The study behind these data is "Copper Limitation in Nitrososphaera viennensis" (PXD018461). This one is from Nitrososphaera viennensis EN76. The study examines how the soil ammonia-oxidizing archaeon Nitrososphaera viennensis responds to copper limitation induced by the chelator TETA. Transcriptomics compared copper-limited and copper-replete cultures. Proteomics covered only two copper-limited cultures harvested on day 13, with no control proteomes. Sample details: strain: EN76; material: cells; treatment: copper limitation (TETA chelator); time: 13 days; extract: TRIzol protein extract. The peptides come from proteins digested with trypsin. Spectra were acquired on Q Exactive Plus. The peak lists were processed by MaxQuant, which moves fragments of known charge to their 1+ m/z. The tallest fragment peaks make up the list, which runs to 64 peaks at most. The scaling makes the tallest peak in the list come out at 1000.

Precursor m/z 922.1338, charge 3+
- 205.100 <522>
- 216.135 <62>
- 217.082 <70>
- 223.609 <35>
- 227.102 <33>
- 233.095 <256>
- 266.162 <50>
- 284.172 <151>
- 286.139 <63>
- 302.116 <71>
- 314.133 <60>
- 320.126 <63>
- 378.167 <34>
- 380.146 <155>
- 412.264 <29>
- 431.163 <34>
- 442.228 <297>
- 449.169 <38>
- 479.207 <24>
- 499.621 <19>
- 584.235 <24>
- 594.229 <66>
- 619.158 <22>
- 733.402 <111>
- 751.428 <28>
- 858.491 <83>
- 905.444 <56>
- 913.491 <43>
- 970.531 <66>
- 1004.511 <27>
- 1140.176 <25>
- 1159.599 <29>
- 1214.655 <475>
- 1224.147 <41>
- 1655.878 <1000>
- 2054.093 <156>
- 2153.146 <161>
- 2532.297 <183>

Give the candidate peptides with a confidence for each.
TMSEYVDLGIPESKPIVGDSAYKHK 0.99

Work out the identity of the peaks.
- 205.100: a2+
- 216.135: int. SK
- 217.082: int. SE
- 227.102: int. PE
- 233.095: b2+
- 266.162: y2-H2O+
- 284.172: y2+
- 286.139: int. DLG
- 302.116: b3-H2O+
- 314.133: int. PES
- 320.126: b3+
- 378.167: int. YVD
- 380.146: int. SEY
- 412.264: y3+
- 431.163: b4-H2O+
- 442.228: int. PESK
- 449.169: b4+
- 594.229: b5-H2O+
- 733.402: y6+
- 905.444: y8+
- 913.491: y17++
- 1004.511: y9+
- 1214.655: y11+
- 1655.878: y15+
- 2054.093: y19+
- 2153.146: y20+
- 2532.297: y23+

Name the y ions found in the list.
y2, y3, y6, y8, y9, y11, y15, y17, y19, y20 and y23.

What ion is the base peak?
The peak at m/z 1655.878 is y15+: the last 15 residues (PESKPIVGDSAYKHK), charge 1+.

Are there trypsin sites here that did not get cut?
1; cleavage was missed after K23.

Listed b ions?
b2, b3 and b4.